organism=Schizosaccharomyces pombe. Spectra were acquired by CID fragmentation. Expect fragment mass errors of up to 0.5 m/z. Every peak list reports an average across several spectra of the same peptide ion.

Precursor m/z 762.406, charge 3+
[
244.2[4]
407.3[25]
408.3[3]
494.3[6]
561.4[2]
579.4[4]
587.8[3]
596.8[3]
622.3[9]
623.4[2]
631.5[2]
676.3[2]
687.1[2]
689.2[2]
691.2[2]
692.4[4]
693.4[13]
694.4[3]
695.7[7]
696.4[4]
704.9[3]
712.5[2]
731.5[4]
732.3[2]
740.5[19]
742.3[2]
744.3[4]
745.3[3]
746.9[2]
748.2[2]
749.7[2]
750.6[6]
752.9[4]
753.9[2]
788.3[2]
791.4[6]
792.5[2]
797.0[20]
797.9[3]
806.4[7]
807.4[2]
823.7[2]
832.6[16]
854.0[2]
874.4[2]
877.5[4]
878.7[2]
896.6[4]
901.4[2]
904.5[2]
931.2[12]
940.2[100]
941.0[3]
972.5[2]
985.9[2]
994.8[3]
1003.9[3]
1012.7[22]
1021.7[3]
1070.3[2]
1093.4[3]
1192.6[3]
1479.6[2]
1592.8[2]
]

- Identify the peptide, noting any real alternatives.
    SPLPAILVDNTASEAIAQSYPK: 0.99

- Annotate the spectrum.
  {"940.2": "b19(2+)", "407.3": "y3", "1012.7": "b20-H2O(2+)", "797.0": "b16(2+)", "740.5": "b15(2+)", "832.6": "b17(2+)", "693.4": "y6", "931.2": "b19-H2O(2+)", "622.3": "y5", "806.4": "y7", "791.4": "b8", "494.3": "y4", "896.6": "b18(2+)", "731.5": "b15-H2O(2+)", "244.2": "y2", "877.5": "y8", "692.4": "b7", "579.4": "b6", "1021.7": "b20(2+)", "1192.6": "b12", "704.9": "b14(2+)", "694.4": "y6 M+1", "587.8": "b12-H2O(2+)", "408.3": "y3 M+1", "994.8": "y19(2+)", "596.8": "b12(2+)", "1592.8": "b16", "807.4": "y7 M+1", "792.5": "b8 M+1", "623.4": "y5 M+1"}

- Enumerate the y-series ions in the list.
  y2, y3, y4, y5, y6, y7, y8 and y19.